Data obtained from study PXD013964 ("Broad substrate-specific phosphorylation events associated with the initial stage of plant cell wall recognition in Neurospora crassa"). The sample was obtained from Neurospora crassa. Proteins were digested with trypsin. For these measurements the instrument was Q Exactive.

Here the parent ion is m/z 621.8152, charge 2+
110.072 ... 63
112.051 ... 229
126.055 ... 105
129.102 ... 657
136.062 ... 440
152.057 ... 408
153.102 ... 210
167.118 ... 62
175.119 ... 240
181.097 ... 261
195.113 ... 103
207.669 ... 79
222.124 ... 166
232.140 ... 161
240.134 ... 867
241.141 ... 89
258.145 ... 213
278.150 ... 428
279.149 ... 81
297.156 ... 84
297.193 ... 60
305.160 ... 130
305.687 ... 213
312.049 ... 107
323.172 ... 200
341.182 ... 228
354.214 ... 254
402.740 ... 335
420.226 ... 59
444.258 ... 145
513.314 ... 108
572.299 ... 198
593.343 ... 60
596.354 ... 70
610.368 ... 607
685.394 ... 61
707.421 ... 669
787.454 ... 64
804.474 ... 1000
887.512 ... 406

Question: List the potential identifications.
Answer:
#1 EKT[Phospho]PPPPAAVR (very high)

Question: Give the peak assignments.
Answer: 167.12 (int PP-CO), 175.12 (y1), 195.11 (int PP), 240.13 (b2-H2O), 258.15 (b2), 305.69 (y6++), 341.18 (b3-H3PO4), 354.21 (y7++), 402.74 (y8++), 444.26 (y9-H3PO4++), 513.31 (y5), 593.34 (y6-NH3), 610.37 (y6), 707.42 (y7), 787.45 (y8-NH3), 804.47 (y8), 887.51 (y9-H3PO4)

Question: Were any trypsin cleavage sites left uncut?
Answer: The peptide has 1, after K2.

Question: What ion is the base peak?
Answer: The peak at m/z 804.474 is the ion y8, which here means the last 8 residues (PPPPAAVR), charge 1+.

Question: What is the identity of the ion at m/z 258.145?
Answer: It is b2 at m/z 258.145: the first 2 residues (EK), charge 1+.